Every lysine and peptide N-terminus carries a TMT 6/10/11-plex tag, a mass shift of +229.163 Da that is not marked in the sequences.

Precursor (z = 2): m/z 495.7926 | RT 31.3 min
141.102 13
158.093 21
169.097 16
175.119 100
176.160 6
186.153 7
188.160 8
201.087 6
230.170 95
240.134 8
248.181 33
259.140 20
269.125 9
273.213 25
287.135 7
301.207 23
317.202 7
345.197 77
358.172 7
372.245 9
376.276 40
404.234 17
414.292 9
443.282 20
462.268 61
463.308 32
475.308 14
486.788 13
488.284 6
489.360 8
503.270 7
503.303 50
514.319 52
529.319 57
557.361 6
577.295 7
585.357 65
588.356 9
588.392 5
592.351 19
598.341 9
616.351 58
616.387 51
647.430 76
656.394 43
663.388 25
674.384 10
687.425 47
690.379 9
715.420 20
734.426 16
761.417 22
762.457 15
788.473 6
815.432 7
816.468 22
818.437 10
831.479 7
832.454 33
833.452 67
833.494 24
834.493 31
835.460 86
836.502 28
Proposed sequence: ALDSVTR
Conf.: strong
Next best: AIDSVTR - very weak
The I/L forms fit the peaks equally well.
PTMs: only the fixed ones | Formula: C39[13C]4H76N11[15N]O14 | Mass error: -0.2 ppm | Explained intensity: 36% | Observed mass: 989.571 Da | Residues the ladder does not order: none
Fragment matches for the leading candidate:
y1+ 175.119
whole tag 230.170
y4+ 462.268
b4+ 616.351
b3+ 529.319
a5+ 687.425
a1+ 273.213
b1+ 301.207
b6+ 816.468
y1-NH3+ 158.093
b5+ 715.420
y2-NH3+ 259.140
p-H2O++ 486.788
b2+ 414.292
a4+ 588.356
y6+ 690.379
b4-H2O+ 598.341
y5+ 577.295
a6+ 788.473

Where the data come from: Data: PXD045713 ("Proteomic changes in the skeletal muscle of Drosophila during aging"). Species of origin: Drosophila melanogaster. Enzymatic digestion was performed using trypsin. Fragmentation by HCD; spectra measured on Orbitrap Fusion.